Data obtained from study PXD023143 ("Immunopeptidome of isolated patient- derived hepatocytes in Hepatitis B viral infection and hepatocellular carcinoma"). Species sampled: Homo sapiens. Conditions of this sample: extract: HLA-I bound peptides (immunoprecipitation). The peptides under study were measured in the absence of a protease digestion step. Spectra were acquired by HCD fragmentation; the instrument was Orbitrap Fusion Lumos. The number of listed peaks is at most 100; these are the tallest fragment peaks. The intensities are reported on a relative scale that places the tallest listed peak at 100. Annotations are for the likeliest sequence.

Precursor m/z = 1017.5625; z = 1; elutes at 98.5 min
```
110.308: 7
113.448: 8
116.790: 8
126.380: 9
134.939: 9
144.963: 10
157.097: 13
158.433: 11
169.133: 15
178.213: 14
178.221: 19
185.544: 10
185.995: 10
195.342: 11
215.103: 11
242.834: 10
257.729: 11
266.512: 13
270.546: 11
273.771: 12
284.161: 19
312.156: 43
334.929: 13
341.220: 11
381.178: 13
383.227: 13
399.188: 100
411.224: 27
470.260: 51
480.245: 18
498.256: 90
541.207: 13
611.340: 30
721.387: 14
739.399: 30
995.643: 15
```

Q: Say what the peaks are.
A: b3 284.161, b4 399.188, b5 498.256, b6 611.340, b7 739.399, b4-18 381.178, b5-18 480.245, b7-18 721.387, a2 157.097, a5 470.260, internal VD 215.103, internal PVD 312.156, internal VLQ 341.220, internal PVDV 411.224

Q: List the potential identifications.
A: SPVDVLQIF
Est. probability: 0.99

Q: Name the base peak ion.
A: Ion: b4. m/z: 399.188. Corresponds to the first 4 residues (SPVD), charge 1+.